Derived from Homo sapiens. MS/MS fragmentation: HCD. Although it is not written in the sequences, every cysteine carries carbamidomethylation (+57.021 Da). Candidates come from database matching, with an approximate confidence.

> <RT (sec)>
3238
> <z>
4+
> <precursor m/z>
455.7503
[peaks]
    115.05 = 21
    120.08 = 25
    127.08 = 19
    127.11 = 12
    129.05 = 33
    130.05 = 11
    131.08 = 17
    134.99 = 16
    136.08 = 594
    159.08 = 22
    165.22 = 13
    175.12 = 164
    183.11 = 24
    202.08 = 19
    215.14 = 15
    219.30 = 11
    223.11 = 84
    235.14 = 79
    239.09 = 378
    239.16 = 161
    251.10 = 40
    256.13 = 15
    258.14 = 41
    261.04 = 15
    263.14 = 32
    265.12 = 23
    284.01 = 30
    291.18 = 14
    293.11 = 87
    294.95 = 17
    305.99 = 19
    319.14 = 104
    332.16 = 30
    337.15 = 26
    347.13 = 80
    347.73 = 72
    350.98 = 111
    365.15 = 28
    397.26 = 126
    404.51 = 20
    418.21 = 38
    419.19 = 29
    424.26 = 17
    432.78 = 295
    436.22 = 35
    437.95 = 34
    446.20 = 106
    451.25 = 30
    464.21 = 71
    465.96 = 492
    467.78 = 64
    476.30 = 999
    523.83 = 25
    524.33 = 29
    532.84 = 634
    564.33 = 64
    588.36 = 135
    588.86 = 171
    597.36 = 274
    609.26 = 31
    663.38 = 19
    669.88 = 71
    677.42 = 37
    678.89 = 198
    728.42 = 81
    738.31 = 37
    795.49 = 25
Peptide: GGSYVYELSAVLIHRGV - fairly confident, 90%
Mods: none | Monoisotopic mass: 1818.9628 Da | Precursor mass error: +5.1 ppm | Cleavages seen: 11 of 16 | From protein: Ubiquitin carboxyl-terminal hydrolase 48 (USP48, Q86UV5) | Protein positions: 331-347 | Neutral mass: 1818.972 Da | Residues whose order the peaks leave open: I13-V17
Peak assignments: 291.18 y5^2, 347.73 y6^2 +L, 397.26 y7^2 +V, 432.78 y8^2 +A, 476.30 y9^2 +S, 532.84 y10^2 +L, 597.36 y11^2 +E, 678.89 y12^2 +Y, 728.42 y13^2 +V, 115.05 b2 +GG, 202.08 b3 +S, 365.15 b4 +Y, 464.21 b5 +V, 564.33 y5-NH3, 677.42 y6-NH3, 424.26 y8-NH3^2, 467.78 y9-NH3^2, 523.83 y10-H2O^2, 524.33 y10-NH3^2, 588.36 y11-H2O^2, 588.86 y11-NH3^2, 669.88 y12-H2O^2, 347.13 b4-H2O, 446.20 b5-H2O, 609.26 b6-H2O, 738.31 b7-H2O, 337.15 a4, 451.25 p-H2O^4, 131.08 int. SA-CO, 159.08 int. SA, 235.14 int. YV-CO, 263.14 int. YV, 293.11 int. YE, 136.08 imm(Y)